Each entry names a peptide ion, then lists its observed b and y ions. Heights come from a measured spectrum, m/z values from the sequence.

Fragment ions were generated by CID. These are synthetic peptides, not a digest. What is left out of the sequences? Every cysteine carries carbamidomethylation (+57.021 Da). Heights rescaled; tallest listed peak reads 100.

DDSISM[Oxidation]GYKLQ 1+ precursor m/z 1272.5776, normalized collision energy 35
388.255 5 [y3];
551.319 3 [y4];
608.340 10 [y5];
665.245 2 [b6];
722.266 2 [b7];
755.376 6 [y6];
842.408 18 [y7];
885.329 15 [b8];
955.492 3 [y8];
1013.424 10 [b9];
1042.524 54 [y9];
1126.509 100 [b10];
1157.551 29 [y10]

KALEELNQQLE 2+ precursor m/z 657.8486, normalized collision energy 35
261.145 14 [y2];
313.223 3 [b3];
389.203 4 [y3];
442.266 11 [b4];
463.751 2 [b8^2];
517.262 4 [y4];
527.780 22 [b9^2];
571.309 9 [b5];
584.322 100 [b10^2];
631.305 14 [y5];
684.393 19 [b6];
744.389 5 [y6];
798.436 11 [b7];
873.431 7 [y7];
926.494 16 [b8];
1002.474 4 [y8];
1054.553 39 [b9];
1115.558 2 [y9];
1167.637 8 [b10]

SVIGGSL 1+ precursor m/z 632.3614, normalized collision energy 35
187.108 1 [b2];
219.134 1 [y2];
276.155 7 [y3];
300.192 6 [b3];
333.177 13 [y4];
357.213 9 [b4];
414.235 20 [b5];
446.261 100 [y5];
501.267 60 [b6];
545.329 2 [y6]

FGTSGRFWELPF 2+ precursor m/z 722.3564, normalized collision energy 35
263.139 40 [y2];
376.223 7 [y3];
377.188 1 [b7^2];
505.266 1 [y4];
526.272 1 [y8^2];
534.749 2 [b9^2];
591.291 14 [b10^2];
606.299 3 [b6];
620.311 4 [y10^2];
639.817 15 [b11^2];
648.822 17 [y11^2];
691.345 5 [y5];
753.368 2 [b7];
939.447 6 [b8];
1051.536 2 [y8];
1068.490 15 [b9];
1181.574 100 [b10];
1296.637 2 [y11]

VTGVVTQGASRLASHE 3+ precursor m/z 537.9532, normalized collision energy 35
201.123 9 [b2];
258.145 2 [b3];
357.213 8 [b4];
372.151 2 [y3];
400.206 2 [y7^2];
443.188 2 [y4];
456.282 4 [b5];
464.236 6 [y9^2];
528.265 2 [y10^2];
528.793 4 [b11^2];
556.273 1 [y5];
578.789 29 [y11^2];
620.854 1 [b13^2];
628.323 45 [y12^2];
677.857 5 [y13^2];
685.388 1 [b7];
706.368 100 [y14^2];
732.900 2 [b15^2];
756.892 17 [y15^2]

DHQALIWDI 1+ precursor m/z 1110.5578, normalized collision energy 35
381.152 8 [b3];
433.208 1 [y3];
452.189 18 [b4];
565.273 52 [b5];
678.357 100 [b6];
730.413 3 [y6];
858.472 5 [y7];
864.436 64 [b7];
979.463 60 [b8];
995.531 9 [y8]

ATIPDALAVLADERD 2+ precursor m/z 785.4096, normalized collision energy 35
290.146 2 [y2];
419.188 10 [y3];
534.215 18 [y4];
569.293 3 [b6];
605.253 25 [y5];
642.825 100 [y12^2];
682.377 4 [b7];
699.367 13 [y13^2];
718.337 39 [y6];
718.891 17 [b14^2];
753.414 4 [b8];
817.405 20 [y7];
852.483 4 [b9];
888.442 24 [y8];
965.567 3 [b10];
1001.526 9 [y9];
1036.604 2 [b11];
1072.563 4 [y10];
1151.631 5 [b12];
1187.590 2 [y11];
1284.643 37 [y12]

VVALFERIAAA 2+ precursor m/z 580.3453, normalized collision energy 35
199.144 4 [b2];
232.129 2 [y3];
270.181 6 [b3];
345.213 2 [y4];
383.265 5 [b4];
408.242 1 [b7^2];
445.758 2 [y8^2];
464.784 11 [b8^2];
481.277 4 [y9^2];
500.303 31 [b9^2];
501.314 18 [y5];
530.334 6 [b5];
530.811 4 [y10^2];
535.821 100 [b10^2];
630.357 9 [y6];
659.376 4 [b6];
777.425 20 [y7];
815.477 5 [b7];
890.509 5 [y8];
928.561 15 [b8];
961.547 15 [y9];
999.599 44 [b9]

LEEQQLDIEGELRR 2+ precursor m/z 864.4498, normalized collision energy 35
372.177 4 [b3];
436.751 13 [y7^2];
444.304 12 [y3];
494.265 2 [y8^2];
500.235 6 [b4];
550.807 2 [y9^2];
614.836 13 [y10^2];
628.294 10 [b5];
630.368 43 [y5];
678.865 33 [y11^2];
741.378 11 [b6];
743.386 100 [y12^2];
759.411 6 [y6];
777.394 2 [b13^2];
807.908 3 [y13^2];
856.405 34 [b7];
872.495 45 [y7];
969.489 7 [b8];
987.522 8 [y8];
1098.531 7 [b9];
1100.606 4 [y9];
1284.595 3 [b11];
1553.781 14 [b13]

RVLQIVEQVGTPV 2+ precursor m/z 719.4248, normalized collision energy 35
215.139 24 [y2];
316.187 3 [y3];
355.240 3 [b6^2];
369.261 2 [b3];
373.208 6 [y4];
472.277 3 [y5];
483.790 2 [b8^2];
497.319 4 [b4];
533.324 7 [b9^2];
561.835 8 [b10^2];
600.335 5 [y6];
610.404 9 [b5];
612.359 39 [b11^2];
660.885 16 [b12^2];
709.472 14 [b6];
729.378 3 [y7];
828.446 4 [y8];
838.515 8 [b7];
941.530 2 [y9];
966.573 12 [b8];
1065.641 31 [b9];
1069.589 2 [y10];
1122.663 8 [b10];
1223.711 100 [b11]